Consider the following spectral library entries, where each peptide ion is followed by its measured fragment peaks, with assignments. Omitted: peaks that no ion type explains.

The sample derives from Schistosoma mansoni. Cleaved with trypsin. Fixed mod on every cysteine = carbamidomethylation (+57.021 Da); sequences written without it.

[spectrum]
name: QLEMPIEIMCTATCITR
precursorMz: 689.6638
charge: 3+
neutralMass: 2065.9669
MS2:
	pk 175.119 17 <y1>
	pk 183.149 14 <int PI-CO>
	pk 211.144 8 <int PI>
	pk 225.123 4 <b2-NH3>
	pk 242.150 5 <b2>
	pk 243.134 6 <int LE>
	pk 276.167 7 <y2>
	pk 340.187 26 <int PIE>
	pk 354.167 9 <b3-NH3>
	pk 371.192 18 <b3>
	pk 389.249 6 <y3>
	pk 453.269 9 <int PIEI>
	pk 471.226 7 <int LEMP>
	pk 502.235 9 <b4>
	pk 549.281 15 <y4>
	pk 582.257 6 <b5-NH3>
	pk 650.330 36 <y5>
	pk 712.369 7 <b6>
	pk 721.366 36 <y6>
	pk 822.416 48 <y7>
	pk 823.405 36 <b7-H2O>
	pk 841.410 26 <b7>
	pk 954.492 13 <b8>
	pk 982.442 100 <y8>
	pk 1113.483 31 <y9>
ID confidence: almost certain, 99%